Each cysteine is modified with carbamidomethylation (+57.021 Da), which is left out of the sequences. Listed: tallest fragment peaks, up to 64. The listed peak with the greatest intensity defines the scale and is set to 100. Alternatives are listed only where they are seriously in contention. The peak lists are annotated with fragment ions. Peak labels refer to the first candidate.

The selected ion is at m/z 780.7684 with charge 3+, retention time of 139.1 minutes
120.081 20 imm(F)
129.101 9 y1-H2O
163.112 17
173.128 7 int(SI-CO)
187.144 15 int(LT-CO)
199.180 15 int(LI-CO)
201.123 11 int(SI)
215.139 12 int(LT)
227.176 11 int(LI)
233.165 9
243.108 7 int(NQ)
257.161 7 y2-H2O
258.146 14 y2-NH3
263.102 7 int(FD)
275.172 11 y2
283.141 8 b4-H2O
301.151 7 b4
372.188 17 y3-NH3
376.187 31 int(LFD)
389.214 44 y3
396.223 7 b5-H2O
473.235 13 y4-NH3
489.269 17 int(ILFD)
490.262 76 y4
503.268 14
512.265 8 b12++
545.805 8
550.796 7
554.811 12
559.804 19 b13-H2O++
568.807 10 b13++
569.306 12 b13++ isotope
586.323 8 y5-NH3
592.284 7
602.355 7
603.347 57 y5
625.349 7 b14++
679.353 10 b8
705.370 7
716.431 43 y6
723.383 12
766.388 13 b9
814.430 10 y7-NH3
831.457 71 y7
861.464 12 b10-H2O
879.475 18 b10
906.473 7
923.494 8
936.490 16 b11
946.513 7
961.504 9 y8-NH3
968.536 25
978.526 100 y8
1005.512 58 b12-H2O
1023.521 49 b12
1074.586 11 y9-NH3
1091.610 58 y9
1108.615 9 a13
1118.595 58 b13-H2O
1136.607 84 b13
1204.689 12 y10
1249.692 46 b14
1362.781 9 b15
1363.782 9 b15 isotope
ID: GGVSIAGHSLGSLILFDILTNQK [confident, 99%]
Monoisotopic mass: 2339.2849 Da
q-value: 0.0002
Taxon: Homo sapiens
Precursor neutral mass: 2339.283 Da

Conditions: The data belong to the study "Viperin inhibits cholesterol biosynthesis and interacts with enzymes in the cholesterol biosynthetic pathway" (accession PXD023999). Species sampled: Homo sapiens. The sample: strain: HEK293T; material: cells; genotype: 3x-FLAG-viperin overexpression; treatment: anti-FLAG pull-down; extract: anti-FLAG immunoprecipitation. Protein cleavage by trypsin. Mass spectrometer Orbitrap Fusion, fragmentation HCD.